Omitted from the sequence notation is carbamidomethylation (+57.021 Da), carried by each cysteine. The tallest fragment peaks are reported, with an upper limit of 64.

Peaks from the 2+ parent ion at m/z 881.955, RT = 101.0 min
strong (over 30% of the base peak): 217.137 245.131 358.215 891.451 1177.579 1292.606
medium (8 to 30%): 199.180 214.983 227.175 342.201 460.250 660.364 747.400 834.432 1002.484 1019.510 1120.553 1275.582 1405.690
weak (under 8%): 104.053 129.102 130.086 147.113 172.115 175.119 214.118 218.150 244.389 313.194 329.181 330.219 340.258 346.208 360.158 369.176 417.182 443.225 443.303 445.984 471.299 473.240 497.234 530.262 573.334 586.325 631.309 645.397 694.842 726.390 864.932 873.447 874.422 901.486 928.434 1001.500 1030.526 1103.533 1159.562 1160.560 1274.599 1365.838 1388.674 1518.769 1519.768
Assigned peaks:
Imm-M: 104.053
y1-H2O: 129.102
y1-NH3: 130.086
y1: 147.113
int. LI-CO: 199.180
a2: 217.137
y2: 218.150
int. LI: 227.175
b2: 245.131
y3-NH3: 329.181
a3: 330.219
int. LIL: 340.258
int. ILD: 342.201
y3: 346.208
b3: 358.215
y4-NH3: 443.225
a4: 443.303
y4: 460.250
b4: 471.299
y5: 573.334
b5: 586.325
y6: 660.364
y14-NH3++: 694.842
b7-H2O: 726.390
y7: 747.400
y8: 834.432
prec-NH3++: 873.447
y9-NH3: 874.422
y9: 891.451
y10-H2O: 1001.500
y10-NH3: 1002.484
y10: 1019.510
b11: 1103.533
y11: 1120.553
y12-H2O: 1159.562
y12-NH3: 1160.560
y12: 1177.579
y13-H2O: 1274.599
y13-NH3: 1275.582
y13: 1292.606
y14-NH3: 1388.674
y14: 1405.690
y15: 1518.769
y15 iso1: 1519.768
Proposed peptide: MLILDGTQGSSSINQAK, confident, 99%
Chemical formula: C73H127N21O27S; Share of listed intensity explained: 90%

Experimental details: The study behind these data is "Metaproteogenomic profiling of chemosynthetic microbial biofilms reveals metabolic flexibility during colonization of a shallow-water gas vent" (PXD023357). Sample conditions: organism: microbial mat metagenome (Epsilon- and Gammaproteobacteria); material: filamentous microbial biofilm; setting: shallow-water marine gas vent, about 3 m depth; extract: total protein, Laemmli buffer and urea, in-gel trypsin digest; method: label-free nanoLC-MS/MS, C18, Q Exactive HF, data-dependent acquisition. Digest: trypsin.